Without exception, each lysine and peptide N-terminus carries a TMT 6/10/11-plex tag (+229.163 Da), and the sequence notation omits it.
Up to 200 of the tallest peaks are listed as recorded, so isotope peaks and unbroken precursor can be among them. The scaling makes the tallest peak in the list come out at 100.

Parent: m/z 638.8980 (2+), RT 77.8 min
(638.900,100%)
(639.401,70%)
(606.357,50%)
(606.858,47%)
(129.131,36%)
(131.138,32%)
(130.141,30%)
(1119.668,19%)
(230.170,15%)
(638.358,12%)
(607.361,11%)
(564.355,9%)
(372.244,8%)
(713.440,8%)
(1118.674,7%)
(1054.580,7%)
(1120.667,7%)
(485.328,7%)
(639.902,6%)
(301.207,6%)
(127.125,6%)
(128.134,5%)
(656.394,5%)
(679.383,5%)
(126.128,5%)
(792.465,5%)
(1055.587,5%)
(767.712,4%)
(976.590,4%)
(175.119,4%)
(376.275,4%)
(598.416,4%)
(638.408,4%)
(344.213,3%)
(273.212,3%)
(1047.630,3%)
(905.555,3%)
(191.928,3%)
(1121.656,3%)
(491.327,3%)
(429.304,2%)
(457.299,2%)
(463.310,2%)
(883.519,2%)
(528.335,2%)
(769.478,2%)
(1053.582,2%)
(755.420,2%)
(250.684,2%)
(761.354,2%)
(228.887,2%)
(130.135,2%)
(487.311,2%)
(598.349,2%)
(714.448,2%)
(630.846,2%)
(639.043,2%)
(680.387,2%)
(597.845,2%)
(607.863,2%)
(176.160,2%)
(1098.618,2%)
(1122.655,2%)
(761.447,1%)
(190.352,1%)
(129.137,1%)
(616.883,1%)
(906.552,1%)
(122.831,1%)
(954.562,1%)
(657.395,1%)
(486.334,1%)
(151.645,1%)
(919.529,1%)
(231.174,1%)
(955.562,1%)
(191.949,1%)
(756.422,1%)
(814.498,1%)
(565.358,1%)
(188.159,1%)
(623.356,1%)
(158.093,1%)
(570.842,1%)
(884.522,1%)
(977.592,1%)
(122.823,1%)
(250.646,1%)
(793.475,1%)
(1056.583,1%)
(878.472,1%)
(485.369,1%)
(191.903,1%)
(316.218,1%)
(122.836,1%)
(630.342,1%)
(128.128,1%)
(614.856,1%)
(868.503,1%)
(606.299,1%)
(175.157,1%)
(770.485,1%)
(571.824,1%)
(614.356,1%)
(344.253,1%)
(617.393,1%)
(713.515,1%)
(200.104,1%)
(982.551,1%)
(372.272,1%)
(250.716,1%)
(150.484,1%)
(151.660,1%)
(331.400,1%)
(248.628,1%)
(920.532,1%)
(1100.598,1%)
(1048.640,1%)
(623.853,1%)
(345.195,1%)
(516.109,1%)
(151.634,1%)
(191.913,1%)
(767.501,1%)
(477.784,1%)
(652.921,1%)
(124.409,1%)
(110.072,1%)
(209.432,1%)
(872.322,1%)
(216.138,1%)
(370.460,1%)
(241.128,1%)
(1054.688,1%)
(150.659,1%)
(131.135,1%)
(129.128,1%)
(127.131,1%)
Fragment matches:
126.128 → tag reporter
127.125 → tag reporter
127.131 → tag reporter
128.128 → tag reporter
128.134 → tag reporter
129.128 → tag reporter
129.131 → tag reporter
129.137 → tag reporter
130.135 → tag reporter
130.141 → tag reporter
131.135 → tag reporter
131.138 → tag reporter
230.170 → tag ion
231.174 → tag ion isotope
273.212 → a1
301.207 → b1
344.253 → a2
372.244 → b2
376.275 → y1
463.310 → y2
485.328 → b3
486.334 → b3 isotope
564.355 → y3
565.358 → y3 isotope
598.416 → b4
638.900 → p++
639.401 → p++ isotope
639.902 → p++ 2nd isotope
679.383 → y4
680.387 → y4 isotope
713.440 → b5
714.448 → b5 isotope
792.465 → y5
793.475 → y5 isotope
883.519 → b7-H2O
884.522 → b7-H2O isotope
905.555 → y6
906.552 → y6 isotope
976.590 → y7
977.592 → y7 isotope
Hits: {"AALIDTSK": "99%"}
Modified residues: only the fixed ones; Elemental formula: C51[13C]8H103N11[15N]2O17; Calculated mass: 1275.7804 Da; Source protein: Uracil-DNA glycosylase (ung, A0A0E3CQ11); Stretches of unproven order: none

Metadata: Organism: Lacticaseibacillus rhamnosus. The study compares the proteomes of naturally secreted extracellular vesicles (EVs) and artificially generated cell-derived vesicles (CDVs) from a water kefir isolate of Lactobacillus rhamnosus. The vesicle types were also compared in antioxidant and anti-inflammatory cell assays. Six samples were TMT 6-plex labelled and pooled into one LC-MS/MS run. For digestion, trypsin was used. The fragments were produced by HCD.